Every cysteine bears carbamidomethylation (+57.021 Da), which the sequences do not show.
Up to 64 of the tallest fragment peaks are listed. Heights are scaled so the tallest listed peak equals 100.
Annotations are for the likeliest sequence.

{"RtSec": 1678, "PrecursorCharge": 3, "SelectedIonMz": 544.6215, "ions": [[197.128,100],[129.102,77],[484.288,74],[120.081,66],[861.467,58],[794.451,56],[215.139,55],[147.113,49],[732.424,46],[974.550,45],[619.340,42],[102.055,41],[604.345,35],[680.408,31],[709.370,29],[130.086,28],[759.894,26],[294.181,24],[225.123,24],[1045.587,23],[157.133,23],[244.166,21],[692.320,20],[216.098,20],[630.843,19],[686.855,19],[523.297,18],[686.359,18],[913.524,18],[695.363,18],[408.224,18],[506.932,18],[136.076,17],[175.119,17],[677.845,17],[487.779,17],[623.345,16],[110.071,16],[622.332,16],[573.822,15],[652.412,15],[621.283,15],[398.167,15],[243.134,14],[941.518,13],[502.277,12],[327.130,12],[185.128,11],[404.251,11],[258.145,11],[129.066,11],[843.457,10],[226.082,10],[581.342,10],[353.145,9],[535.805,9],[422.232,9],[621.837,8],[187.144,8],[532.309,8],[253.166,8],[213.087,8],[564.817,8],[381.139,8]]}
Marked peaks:
147.113	y1 +K
404.251	y3 +KE
532.309	y4 +Q
619.340	y5 +S
732.424	y6 +L
861.467	y7 +E
974.550	y8 +L
487.779	y8(2+)
1045.587	y9 +A
523.297	y9(2+)
573.822	y10(2+) +T
630.843	y11(2+) +N
695.363	y12(2+) +E
243.134	b2 +EL
129.102	y1-H2O
130.086	y1-NH3
258.145	y2-H2O
843.457	y7-H2O
422.232	y7-H2O(2+)
564.817	y10-H2O(2+)
621.837	y11-H2O(2+)
622.332	y11-NH3(2+)
686.359	y12-H2O(2+)
686.855	y12-NH3(2+)
225.123	b2-H2O
102.055	a1
215.139	a2
157.133	internal AL-CO
185.128	internal AL
216.098	internal NT
Ranking:
1. ELENTALELSQKEK	99%
Modified residues: none; Monoisotopic mass: 1630.8414 Da; Mass error: +0.8 ppm; Intensity explained: 49%; Bonds covered: 11 of 13; Protein's organism: Homo sapiens

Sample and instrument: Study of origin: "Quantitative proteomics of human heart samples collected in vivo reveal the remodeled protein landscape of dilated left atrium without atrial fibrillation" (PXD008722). Derived from Homo sapiens. Sample details: material: right atrium biopsy; clinical group: mitral valve regurgitation; fraction: 6. Protease for the digest: trypsin. Note that the data were acquired on Q Exactive with HCD fragmentation.